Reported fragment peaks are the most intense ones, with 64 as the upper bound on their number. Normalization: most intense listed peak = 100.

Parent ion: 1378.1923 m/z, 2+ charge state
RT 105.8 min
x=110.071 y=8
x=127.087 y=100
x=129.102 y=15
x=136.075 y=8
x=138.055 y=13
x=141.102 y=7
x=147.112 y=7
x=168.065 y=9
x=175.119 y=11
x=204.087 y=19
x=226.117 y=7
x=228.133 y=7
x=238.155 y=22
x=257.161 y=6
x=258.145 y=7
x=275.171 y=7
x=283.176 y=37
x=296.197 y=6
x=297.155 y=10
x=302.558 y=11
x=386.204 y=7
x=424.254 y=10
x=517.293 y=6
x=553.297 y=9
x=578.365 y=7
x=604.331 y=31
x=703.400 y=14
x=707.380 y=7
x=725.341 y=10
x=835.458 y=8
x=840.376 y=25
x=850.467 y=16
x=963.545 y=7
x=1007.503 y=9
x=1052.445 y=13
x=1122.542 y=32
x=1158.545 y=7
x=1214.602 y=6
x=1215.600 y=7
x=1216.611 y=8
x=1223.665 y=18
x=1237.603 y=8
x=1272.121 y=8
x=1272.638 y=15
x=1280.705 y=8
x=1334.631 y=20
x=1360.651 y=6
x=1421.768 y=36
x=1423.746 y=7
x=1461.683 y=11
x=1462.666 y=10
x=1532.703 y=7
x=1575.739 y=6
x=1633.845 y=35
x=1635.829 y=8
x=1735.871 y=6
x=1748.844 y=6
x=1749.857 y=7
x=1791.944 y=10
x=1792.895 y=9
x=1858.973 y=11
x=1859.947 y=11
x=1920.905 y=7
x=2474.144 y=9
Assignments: 147.112: y1 +K; 275.171: y2 +Q; 517.293: y4 +LE; 604.331: y5 +S; 703.400: y6 +V; 850.467: y7 +F; 963.545: y8 +L; 1223.665: y10 +PY; 1421.768: y12 +PT; 1633.845: y14 +PD; 1748.844: y15 +D; 1920.905: y17 +GD; 283.176: b2 +[Carbamidomethyl]-PK; 578.365: b5 +PVV; 835.458: b7 +QE; 1007.503: b9 +GD; 1122.542: b10 +D; 1334.631: b12 +PD; 1532.703: b14 +PT; 129.102: y1-H2O; 257.161: y2-H2O; 258.145: y2-NH3; 386.204: y3-H2O; 127.087: a1; 228.133: VQ internal; 296.197: PVV internal; 424.254: PVVQ internal; 553.297: PVVQE internal; 136.075: immonium Y; 1749.857: y15 13C
First choice: [Carbamidomethyl]-PKPVVQEGDDPDPTPYLFVSLEQK (0.65) / PK[Carbamidomethyl]PVVQEGDDPDPTPYLFVSLEQK (0.05)
Neutral mass: 2754.370 Da

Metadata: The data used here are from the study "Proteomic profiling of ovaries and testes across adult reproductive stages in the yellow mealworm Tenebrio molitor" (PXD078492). This sample is of Tenebrio molitor origin. Recorded for this sample: material: ovary; time: 1 days post-eclosion. Digestion enzyme: trypsin. Instrument and fragmentation method: Q Exactive HF, HCD.